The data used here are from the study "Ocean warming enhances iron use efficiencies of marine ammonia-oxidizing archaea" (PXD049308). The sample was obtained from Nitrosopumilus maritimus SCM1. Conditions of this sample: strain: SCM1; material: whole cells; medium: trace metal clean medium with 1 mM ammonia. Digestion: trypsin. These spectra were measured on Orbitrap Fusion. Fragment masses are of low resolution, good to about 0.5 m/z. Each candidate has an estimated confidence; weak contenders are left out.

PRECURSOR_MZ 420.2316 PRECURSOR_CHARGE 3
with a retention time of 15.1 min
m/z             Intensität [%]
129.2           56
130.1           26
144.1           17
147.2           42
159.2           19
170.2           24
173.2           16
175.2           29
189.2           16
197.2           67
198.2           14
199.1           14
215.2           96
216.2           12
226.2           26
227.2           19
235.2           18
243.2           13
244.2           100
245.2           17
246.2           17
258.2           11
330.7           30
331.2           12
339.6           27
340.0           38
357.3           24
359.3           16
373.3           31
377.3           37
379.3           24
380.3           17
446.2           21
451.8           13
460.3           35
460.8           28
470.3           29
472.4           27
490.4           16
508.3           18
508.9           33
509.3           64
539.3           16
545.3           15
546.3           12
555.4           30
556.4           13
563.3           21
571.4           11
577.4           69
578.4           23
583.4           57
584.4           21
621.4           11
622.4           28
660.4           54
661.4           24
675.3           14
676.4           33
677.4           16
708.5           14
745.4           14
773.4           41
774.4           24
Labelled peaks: y1 at 147.2, y2 at 244.2, y3 at 357.3, y4 at 472.4, y5 at 571.4, y6 at 708.5, y8^2 at 460.3, b2 at 243.2, b9^2 at 508.3, y1-H2O at 129.2, a2 at 215.2, y9^3 or b3 at 340.0
Match: ELPPNHVDIPK
Confidence: firm, 99%
Other contenders: none
Mods: none; Mass error: +1.0 ppm; Explained intensity: 27%; Bond coverage: 8 of 10; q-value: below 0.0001; Organism: Nitrosopumilus maritimus; Precursor neutral mass: 1257.673 Da; Residues whose order the peaks leave open: E1-L2, P4-N5